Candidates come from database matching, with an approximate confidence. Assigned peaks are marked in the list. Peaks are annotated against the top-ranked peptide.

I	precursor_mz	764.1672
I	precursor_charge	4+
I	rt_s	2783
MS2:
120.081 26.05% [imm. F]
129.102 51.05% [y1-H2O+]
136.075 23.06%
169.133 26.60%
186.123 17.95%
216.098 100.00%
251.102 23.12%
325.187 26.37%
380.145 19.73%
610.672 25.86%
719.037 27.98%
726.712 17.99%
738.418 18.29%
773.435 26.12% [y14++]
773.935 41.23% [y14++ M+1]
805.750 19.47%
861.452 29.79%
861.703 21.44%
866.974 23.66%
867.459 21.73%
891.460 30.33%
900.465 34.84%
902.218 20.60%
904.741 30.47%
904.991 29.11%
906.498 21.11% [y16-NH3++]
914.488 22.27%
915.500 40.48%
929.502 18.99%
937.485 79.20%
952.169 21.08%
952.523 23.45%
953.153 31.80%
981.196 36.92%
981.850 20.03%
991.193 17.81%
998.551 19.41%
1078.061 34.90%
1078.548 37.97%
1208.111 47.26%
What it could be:
1. ISLGVRQLEDNPWADIESRFPIGTVIK, probability 60%
Measured neutral mass: 3052.640 Da

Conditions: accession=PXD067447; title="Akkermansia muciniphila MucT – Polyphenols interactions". Sample from Akkermansia muciniphila ATCC BAA-835. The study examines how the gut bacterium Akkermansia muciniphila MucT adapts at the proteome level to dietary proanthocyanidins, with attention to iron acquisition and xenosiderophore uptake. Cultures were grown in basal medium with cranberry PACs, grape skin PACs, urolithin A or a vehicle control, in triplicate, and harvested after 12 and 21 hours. Digestion: trypsin. Measured on Orbitrap Exploris 480 (HCD).